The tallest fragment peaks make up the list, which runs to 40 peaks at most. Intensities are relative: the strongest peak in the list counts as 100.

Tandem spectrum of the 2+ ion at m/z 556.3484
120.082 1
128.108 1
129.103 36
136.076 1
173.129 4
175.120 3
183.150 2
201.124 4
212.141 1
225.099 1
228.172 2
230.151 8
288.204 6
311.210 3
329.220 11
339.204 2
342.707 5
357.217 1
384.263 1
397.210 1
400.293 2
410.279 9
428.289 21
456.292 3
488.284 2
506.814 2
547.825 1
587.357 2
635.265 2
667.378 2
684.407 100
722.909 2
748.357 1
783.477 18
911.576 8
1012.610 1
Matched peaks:
* 175.120 = y1 +R
* 288.204 = y2 +I
* 488.284 = y4 +AE
* 587.357 = y5 +V
* 684.407 = y6 +P
* 342.707 = y6++
* 783.477 = y7 +V
* 911.576 = y8 +K
* 456.292 = y8++
* 506.814 = y9++ +T
* 201.124 = b2 +VT
* 329.220 = b3 +K
* 428.289 = b4 +V
* 667.378 = y6-NH3
* 311.210 = b3-H2O
* 410.279 = b4-H2O
* 173.129 = a2
* 400.293 = a4
* 212.141 = internal TK-H2O
* 228.172 = internal KV
* 230.151 = internal TK
* 397.210 = internal PVAE
Plausible peptides: {"VTKVPVAEIR": "firm, 99%"}
Mods: none
Error: +5.5 ppm
Matched intensity: 79%
Cleavages seen: 8 of 9
Residues the ladder does not order: A7-E8

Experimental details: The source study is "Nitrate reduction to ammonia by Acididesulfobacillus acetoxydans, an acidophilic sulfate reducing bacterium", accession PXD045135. organism=Acididesulfobacillus acetoxydans. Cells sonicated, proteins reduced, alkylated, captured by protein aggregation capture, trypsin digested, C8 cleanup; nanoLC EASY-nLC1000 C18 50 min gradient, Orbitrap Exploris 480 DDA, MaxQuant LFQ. The peptides result from digestion with trypsin. Acquired on Orbitrap Exploris 480 with HCD.